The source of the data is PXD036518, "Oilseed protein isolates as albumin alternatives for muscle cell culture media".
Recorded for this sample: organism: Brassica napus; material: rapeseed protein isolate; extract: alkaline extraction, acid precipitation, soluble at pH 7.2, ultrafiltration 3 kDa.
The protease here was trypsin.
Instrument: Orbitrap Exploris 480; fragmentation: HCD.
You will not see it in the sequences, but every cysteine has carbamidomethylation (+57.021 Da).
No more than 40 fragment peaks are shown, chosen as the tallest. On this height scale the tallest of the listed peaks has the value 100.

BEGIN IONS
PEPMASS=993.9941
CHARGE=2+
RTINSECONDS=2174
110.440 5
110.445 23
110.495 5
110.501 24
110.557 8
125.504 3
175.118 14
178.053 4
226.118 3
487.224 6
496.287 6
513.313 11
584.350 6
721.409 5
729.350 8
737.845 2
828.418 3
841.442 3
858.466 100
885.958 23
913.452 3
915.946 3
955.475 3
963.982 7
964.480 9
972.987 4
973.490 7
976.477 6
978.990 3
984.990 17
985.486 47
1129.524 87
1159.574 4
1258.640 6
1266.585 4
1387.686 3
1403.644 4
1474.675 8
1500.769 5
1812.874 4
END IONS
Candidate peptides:
1) SEGGRIEVWDHHAPQLR, almost certain
Chemical formula: C86H131N29O26 | Theoretical neutral mass: 1985.9820 Da | Mass error: -4.2 ppm | Cleavages seen: 11 of 16 | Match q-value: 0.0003 | Measured neutral mass: 1985.974 Da | Stretches of unproven order: S1-E2, G3-R5, P14-L16
Matched peaks: 175.118 = y(1) | 226.118 = internal PQ | 487.224 = b(5) | 496.287 = y(4)-NH3 | 513.313 = y(4) | 584.350 = y(5) | 721.409 = y(6) | 729.350 = b(7) | 737.845 = b(13)²⁺ | 828.418 = b(8) | 841.442 = y(7)-NH3 | 858.466 = y(7) | 885.958 = y(15)²⁺ | 955.475 = y(8)-H2O | 973.490 = y(8) | 984.990 = p-H2O²⁺ | 985.486 = p-NH3²⁺ | 1129.524 = b(10) | 1159.574 = y(9) | 1258.640 = y(10) | 1266.585 = b(11) | 1387.686 = y(11) | 1403.644 = b(12) | 1474.675 = b(13) | 1500.769 = y(12) | 1812.874 = b(16)